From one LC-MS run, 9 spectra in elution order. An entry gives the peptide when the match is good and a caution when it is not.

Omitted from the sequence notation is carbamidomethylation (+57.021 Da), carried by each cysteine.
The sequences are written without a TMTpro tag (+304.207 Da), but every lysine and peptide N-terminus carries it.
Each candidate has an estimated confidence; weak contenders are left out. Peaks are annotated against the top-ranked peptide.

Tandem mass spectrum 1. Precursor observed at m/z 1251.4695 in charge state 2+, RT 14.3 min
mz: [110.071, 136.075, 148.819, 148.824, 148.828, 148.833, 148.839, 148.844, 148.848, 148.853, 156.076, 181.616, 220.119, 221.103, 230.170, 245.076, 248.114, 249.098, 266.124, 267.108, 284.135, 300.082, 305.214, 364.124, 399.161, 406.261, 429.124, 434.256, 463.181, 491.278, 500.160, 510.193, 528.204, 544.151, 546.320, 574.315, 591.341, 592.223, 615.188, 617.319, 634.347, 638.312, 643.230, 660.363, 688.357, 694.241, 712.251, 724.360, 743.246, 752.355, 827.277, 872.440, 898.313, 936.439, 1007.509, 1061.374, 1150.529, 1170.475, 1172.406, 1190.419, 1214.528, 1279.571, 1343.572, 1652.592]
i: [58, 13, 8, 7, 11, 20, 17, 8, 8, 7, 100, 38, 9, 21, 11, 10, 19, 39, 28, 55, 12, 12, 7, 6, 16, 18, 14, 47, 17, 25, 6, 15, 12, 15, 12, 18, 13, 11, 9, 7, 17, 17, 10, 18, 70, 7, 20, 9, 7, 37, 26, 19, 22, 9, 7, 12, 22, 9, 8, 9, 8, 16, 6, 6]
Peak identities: 156.076 y1 +H; 284.135 y2 +Q; 399.161 y3 +D; 528.204 y4 +E; 643.230 y5 +D; 434.256 b1 +E; 491.278 b2 +G; 638.312 b3 +M(ox); 752.355 b4 +N; 936.439 b6 +PS; 1214.528 b8 +YD; 1343.572 b9 +E; 266.124 y2-18; 267.108 y2-17; 510.193 y4-18; 712.251 y6-98; 898.313 y8-98; 1061.374 y9-98; 1190.419 y10-98; 1652.592 y14-98; 574.315 b3-64; 688.357 b4-64; 872.440 b6-64; 1150.529 b8-64; 1279.571 b9-64; 406.261 a1; 724.360 a4; 245.076 internal DE; 463.181 internal PSYD; 592.223 internal PSYDE; 110.071 imm(H); 136.075 imm(Y); 305.214 tag ion
Best hit: EGM(ox)NPSYDEYADS(ph)DEDQH, 0.99
Formula: C93[13C]7H142N23[15N]2O46PS
Precursor mass error: +2.8 ppm
Order not shown by the fragments: P5-S6, Y7-D8, Y10-S13

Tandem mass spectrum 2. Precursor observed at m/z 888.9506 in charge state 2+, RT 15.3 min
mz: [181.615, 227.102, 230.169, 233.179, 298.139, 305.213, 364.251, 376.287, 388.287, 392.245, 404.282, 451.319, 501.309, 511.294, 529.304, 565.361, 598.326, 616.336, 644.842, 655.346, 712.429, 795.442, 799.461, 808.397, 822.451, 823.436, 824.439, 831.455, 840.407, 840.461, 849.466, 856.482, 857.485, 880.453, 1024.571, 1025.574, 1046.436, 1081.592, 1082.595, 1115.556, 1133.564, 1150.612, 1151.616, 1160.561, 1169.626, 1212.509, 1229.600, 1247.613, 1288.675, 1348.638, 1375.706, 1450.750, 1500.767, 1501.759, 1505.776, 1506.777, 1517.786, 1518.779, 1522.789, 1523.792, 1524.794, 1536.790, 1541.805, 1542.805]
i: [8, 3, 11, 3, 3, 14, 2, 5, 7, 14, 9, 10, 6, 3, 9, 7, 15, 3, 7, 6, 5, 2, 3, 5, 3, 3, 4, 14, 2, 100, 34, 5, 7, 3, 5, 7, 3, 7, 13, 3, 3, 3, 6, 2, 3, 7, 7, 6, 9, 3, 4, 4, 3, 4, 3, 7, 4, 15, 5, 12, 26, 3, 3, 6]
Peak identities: 451.319 y1 +K; 565.361 y2 +N; 712.429 y3 +F; 799.461 y4 +S; 856.482 y5 +G; 1024.571 y7 +PA; 1081.592 y8 +G; 392.245 b1 +S; 529.304 b2 +H; 1150.612 y9-98; 511.294 b2-18; 598.326 b3-98; 655.346 b4-98; 823.436 b6-98; 364.251 a1; 501.309 a2; 305.213 tag ion
Best hit: SHS(ph)GPAGSFNK, 0.99
Formula: C62[13C]14H120N17[15N]4O25P
Precursor mass error: +0.8 ppm
Order not shown by the fragments: P5-A6

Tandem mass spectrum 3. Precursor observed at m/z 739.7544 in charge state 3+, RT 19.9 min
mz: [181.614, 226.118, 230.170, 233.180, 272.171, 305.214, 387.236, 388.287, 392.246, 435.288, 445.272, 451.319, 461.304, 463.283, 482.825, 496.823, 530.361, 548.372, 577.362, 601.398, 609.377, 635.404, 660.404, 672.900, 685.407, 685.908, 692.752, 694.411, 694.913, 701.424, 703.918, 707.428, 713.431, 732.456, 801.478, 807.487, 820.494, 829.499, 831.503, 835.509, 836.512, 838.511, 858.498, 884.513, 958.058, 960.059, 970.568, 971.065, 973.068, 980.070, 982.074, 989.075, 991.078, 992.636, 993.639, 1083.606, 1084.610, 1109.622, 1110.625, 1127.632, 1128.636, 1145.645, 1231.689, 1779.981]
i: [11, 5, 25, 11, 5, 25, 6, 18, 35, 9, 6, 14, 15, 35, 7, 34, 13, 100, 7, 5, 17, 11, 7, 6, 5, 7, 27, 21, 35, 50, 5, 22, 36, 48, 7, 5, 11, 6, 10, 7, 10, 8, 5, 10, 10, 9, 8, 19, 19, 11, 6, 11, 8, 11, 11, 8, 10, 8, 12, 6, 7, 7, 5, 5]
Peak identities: 451.319 y1 +K; 548.372 y2 +P; 635.404 y3 +S; 732.456 y4 +P; 392.246 b1 +S; 463.283 b2 +A; 992.636 b4 +PK; 496.823 b4^2; 609.377 b6^2 +PQ; 530.361 y2-18; 801.478 y5-98; 1127.632 y8-98; 445.272 b2-18; 694.411 b8-98^2; 435.288 a2; 601.398 internal APK; 305.214 tag ion; 694.913 b8-98^2+i; 993.639 b4+i; 1128.636 y8-98+i
Best hit: SAPKPQTS(ph)PSPK, 0.95
Formula: C77[13C]21H165N18[15N]6O30P
Precursor mass error: +1.2 ppm
Order not shown by the fragments: P3-K4, P5-Q6, T7-S8

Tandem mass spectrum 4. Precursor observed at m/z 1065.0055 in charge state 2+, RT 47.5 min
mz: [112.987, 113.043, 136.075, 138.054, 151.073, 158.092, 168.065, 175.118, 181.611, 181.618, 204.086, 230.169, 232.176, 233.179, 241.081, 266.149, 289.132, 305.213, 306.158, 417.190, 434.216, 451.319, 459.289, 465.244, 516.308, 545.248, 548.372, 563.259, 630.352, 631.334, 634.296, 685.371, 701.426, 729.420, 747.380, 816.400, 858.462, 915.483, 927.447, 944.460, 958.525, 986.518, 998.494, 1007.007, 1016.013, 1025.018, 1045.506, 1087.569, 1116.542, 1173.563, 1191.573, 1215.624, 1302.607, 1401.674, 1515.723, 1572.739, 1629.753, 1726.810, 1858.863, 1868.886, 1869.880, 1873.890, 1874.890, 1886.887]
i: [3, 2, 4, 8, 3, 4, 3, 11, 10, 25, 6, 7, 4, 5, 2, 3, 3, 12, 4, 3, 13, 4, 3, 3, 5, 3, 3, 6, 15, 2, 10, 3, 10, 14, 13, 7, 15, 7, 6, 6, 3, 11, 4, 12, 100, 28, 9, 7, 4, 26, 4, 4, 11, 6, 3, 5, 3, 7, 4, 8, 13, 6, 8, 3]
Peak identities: 175.118 y1 +R; 306.158 y2 +M; 434.216 y3 +Q; 563.259 y4 +E; 634.296 y5 +A; 747.380 y6 +L; 459.289 b2 +PG; 516.308 b3 +G; 630.352 b4 +N; 729.420 b5 +V; 858.462 b6 +E; 915.483 b7 +G; 986.518 b8 +A; 1087.569 b9 +T; 1215.624 b10 +Q; 158.092 y1-17; 289.132 y2-17; 417.190 y3-17; 545.248 y4-18; 816.400 y7-98; 944.460 y8-98; 1045.506 y9-98; 1116.542 y10-98; 1173.563 y11-98; 1302.607 y12-98; 1401.674 y13-98; 1515.723 y14-98; 1572.739 y15-98; 1629.753 y16-98; 701.426 a5; 958.525 a8; 1016.013 precursor-98^2; 305.213 tag ion
Best hit: PGGNVEGATQS(ph)LAEQMR, 0.99
Formula: C78[13C]7H143N24[15N]2O33PS
Precursor mass error: +0.9 ppm
Order not shown by the fragments: P1-G2

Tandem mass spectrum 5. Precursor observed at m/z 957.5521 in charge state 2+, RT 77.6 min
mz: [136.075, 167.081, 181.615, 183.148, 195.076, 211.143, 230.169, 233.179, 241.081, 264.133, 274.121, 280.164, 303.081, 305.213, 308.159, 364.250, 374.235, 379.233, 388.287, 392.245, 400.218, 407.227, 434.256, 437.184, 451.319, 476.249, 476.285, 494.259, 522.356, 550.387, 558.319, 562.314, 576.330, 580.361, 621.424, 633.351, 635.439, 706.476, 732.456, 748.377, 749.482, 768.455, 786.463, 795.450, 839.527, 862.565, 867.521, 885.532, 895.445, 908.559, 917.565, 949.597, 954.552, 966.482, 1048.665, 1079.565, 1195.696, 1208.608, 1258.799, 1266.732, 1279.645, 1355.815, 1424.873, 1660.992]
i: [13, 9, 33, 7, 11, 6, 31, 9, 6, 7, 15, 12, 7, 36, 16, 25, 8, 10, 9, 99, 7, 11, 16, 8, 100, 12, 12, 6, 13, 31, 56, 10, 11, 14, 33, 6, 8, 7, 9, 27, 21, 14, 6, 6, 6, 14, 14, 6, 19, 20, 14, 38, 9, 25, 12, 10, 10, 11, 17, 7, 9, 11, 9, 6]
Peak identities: 451.319 y1 +K; 550.387 y2 +V; 621.424 y3 +A; 749.482 y4 +Q; 862.565 y5 +L; 949.597 y6 +S; 1048.665 y7 +V; 1258.799 y9 +PL; 392.245 b1 +S; 732.456 y4-17; 1424.873 y11-98; 558.319 b3-98; 768.455 b5-98; 867.521 b6-98; 954.552 b7-98; 1195.696 b9-98; 1266.732 b10-98; 364.250 a1; 908.559 precursor-98^2; 183.148 internal PL-28; 211.143 internal PL; 400.218 internal SLQA; 305.213 tag ion
Best hit: SPS(ph)PLVSLQAVK, 0.98
Formula: C71[13C]14H147N16[15N]4O26P
Precursor mass error: +0.6 ppm
Order not shown by the fragments: P2-S3, P4-L5

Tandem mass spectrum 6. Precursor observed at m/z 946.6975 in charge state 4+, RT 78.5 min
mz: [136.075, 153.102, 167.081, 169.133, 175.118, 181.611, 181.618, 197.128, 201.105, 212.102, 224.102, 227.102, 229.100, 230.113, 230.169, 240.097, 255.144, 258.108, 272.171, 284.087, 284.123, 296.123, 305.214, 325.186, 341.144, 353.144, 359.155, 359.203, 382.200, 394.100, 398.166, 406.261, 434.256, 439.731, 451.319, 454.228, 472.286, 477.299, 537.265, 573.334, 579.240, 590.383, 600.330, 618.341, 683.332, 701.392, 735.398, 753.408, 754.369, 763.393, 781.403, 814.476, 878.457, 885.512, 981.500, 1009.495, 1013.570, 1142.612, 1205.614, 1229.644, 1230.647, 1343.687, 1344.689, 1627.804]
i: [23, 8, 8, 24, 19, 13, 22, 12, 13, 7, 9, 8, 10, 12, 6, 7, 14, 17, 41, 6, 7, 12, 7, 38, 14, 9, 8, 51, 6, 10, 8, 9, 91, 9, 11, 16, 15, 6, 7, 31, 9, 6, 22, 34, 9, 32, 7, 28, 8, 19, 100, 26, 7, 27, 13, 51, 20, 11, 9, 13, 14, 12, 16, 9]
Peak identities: 175.118 y1 +R; 272.171 y2 +P; 359.203 y3 +S; 472.286 y4 +L; 573.334 y5 +T; 701.392 y6 +Q; 814.476 y7 +L; 885.512 y8 +A; 1013.570 y9 +Q; 1142.612 y10 +E; 1229.644 y11 +S; 1343.687 y12 +N; 434.256 b1 +E; 618.341 b3 +PS; 781.403 b4 +Y; 878.457 b5 +P; 1009.495 b6 +M; 1205.614 b8 +PV; 255.144 y2-17; 600.330 b3-18; 763.393 b4-18; 406.261 a1; 753.408 a4; 981.500 a6; 169.133 internal PV-28; 197.128 internal PV; 201.105 internal PM-28; 212.102 internal TQ-18; 227.102 internal PE; 229.100 internal PM; 230.113 internal TQ; 240.097 internal QE-18; 258.108 internal QE; 284.123 internal PGE; 325.186 internal PVQ; 341.144 internal QET-18; 359.155 internal QET; 394.100 internal PES(ph); 398.166 internal PGEN; 454.228 internal PVQE; 683.332 internal PVQETQ; 136.075 imm(Y); 305.214 tag ion; 1230.647 y11+i; 1344.689 y12+i
Best hit: EPSYPMPVQETQAPES(ph)PGENSEQALQTLSPR with an M+2 precursor, 0.80; or EPSYPMPVQET(ph)QAPESPGENSEQALQTLSPR with an M+2 precursor, 0.15
Too few site-determining ions to place the modification firmly.

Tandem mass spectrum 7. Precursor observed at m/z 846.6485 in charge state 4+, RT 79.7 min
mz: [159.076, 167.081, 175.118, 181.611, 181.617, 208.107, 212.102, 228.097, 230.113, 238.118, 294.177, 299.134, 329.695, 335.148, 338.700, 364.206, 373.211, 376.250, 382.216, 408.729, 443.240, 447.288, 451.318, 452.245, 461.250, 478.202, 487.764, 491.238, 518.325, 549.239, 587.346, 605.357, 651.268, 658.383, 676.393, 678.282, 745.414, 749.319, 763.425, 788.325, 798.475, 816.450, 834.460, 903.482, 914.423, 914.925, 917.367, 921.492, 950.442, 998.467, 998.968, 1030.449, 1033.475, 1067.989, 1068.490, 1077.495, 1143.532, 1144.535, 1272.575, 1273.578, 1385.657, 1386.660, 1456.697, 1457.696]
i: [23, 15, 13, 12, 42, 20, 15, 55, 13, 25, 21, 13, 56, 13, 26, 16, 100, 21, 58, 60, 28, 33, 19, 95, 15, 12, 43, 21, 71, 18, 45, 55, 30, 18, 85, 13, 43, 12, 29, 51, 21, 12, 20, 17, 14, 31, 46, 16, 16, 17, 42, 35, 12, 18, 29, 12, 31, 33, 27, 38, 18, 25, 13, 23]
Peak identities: 175.118 y1 +R; 335.148 y2 +C; 491.238 y4 +GV; 651.268 y5 +C; 788.325 y6 +H; 917.367 y7 +E; 1030.449 y8 +L; 1143.532 y9 +L; 1272.575 y10 +E; 1385.657 y11 +L; 1456.697 y12 +A; 914.423 y17^2; 998.467 y19^2 +PA; 376.250 b1 +A; 447.288 b2 +A; 518.325 b3 +A; 605.357 b4 +S; 676.393 b5 +A; 763.425 b6 +S; 834.460 b7 +A; 921.492 b8 +S; 587.346 b4-18; 658.383 b5-18; 745.414 b6-18; 816.450 b7-18; 903.482 b8-18; 159.076 internal AS; 212.102 internal AAS-18; 230.113 internal AAS; 1144.535 y9+i; 1273.578 y10+i; 1386.660 y11+i; 1457.696 y12+i
Best hit: AAASASASAAASS(ph)PAGGGAEALELLEHCGVCR, 0.70; or AAASASASAAAS(ph)SPAGGGAEALELLEHCGVCR, 0.20; or AAASASAS(ph)AAASSPAGGGAEALELLEHCGVCR, 0.10
Too few site-determining ions to place the modification firmly.

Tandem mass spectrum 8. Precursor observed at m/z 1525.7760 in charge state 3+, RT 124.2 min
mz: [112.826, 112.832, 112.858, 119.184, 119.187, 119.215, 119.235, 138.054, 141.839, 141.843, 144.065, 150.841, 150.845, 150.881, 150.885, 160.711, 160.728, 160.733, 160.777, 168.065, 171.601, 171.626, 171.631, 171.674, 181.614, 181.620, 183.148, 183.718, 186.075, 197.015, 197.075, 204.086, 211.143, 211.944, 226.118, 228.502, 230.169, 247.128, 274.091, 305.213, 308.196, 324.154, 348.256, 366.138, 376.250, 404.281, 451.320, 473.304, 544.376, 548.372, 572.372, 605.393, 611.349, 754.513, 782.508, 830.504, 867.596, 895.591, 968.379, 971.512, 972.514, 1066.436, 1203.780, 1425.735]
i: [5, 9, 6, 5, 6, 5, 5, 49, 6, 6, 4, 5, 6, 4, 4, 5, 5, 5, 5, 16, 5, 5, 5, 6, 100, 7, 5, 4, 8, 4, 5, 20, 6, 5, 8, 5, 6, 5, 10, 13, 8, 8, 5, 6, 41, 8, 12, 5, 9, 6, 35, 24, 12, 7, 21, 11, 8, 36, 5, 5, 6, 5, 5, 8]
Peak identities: 451.320 y1 +K; 611.349 y2 +C; 971.512 y6; 376.250 b1 +A; 473.304 b2 +P; 572.372 b3 +V; 782.508 b5 +PL; 895.591 b6 +L; 348.256 a1; 544.376 a3; 754.513 a5; 867.596 a6; 308.196 internal LPP; 324.154 internal PPE; 305.213 tag ion; 972.514 y6+i
Best hit: APVPLLPPLPPPPPEPESSEDPTS(ph)PPEPQDLSSSVCK with an M+2 precursor, 0.30; or APVPLLPPLPPPPPEPES(ph)SEDPTSPPEPQDLSSSVCK with an M+2 precursor, 0.10; or APVPLLPPLPPPPPEPESS(ph)EDPTSPPEPQDLSSSVCK with an M+2 precursor, 0.05
Too few site-determining ions to place the modification firmly.

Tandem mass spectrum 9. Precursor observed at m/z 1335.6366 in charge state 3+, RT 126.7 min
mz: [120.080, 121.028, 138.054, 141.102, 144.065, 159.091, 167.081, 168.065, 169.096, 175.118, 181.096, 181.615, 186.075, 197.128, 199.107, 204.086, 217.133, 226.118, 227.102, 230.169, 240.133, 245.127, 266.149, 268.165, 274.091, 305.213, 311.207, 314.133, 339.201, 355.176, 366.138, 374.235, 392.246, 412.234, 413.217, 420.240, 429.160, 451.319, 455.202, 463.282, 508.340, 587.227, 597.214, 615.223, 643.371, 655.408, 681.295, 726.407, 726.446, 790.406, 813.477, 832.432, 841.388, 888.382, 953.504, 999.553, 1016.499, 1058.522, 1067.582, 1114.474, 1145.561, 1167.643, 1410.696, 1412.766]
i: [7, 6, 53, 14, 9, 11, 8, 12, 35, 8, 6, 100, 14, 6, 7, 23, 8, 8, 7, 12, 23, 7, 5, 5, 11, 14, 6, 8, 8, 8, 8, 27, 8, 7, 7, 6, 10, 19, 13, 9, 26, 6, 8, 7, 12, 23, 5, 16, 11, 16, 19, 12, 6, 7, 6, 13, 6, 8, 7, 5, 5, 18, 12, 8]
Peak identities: 451.319 y1 +K; 508.340 y2 +G; 655.408 y3 +F; 726.446 y4 +A; 813.477 y5 +S; 999.553 y6 +W; 1167.643 y8 +PA; 392.246 b1 +S; 888.382 b5; 1114.474 b7 +PE; 643.371 b4-98; 790.406 b5-98; 1016.499 b7-98; 240.133 internal PAA; 268.165 internal VAP; 314.133 internal PTD; 339.201 internal PAAV; 355.176 internal PAW; 413.217 internal APFP; 429.160 internal PTDD; 455.202 internal PWGN; 615.223 internal PTDDGE; 681.295 internal PEPWGN; 120.080 imm(F); 159.091 imm(W); 305.213 tag ion
Best hit: SPT(ph)AM(ox)PEPWGNPTDDGEPAAVAPFPAWSAFGK with an M+2 precursor, 0.60; or S(ph)PTAM(ox)PEPWGNPTDDGEPAAVAPFPAWSAFGK with an M+2 precursor, 0.25
Too few site-determining ions to place the modification firmly.

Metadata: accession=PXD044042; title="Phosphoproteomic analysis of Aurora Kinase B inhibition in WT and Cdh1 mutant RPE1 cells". Species of origin: Homo sapiens. The study asks how inhibition of Aurora kinase B with barasertib changes protein phosphorylation in wild-type and Cdh1 mutant RPE1 cells. Conditions were multiplexed with TMT16 labelling, and phosphopeptides were enriched and analysed; both runs hold the pooled labelled mix. The sample: strain: RPE1; material: cells; tmt mix: wild type and Cdh1 mutant, barasertib and untreated. Proteolytic enzyme: trypsin. Run on Orbitrap Eclipse, fragmented with HCD.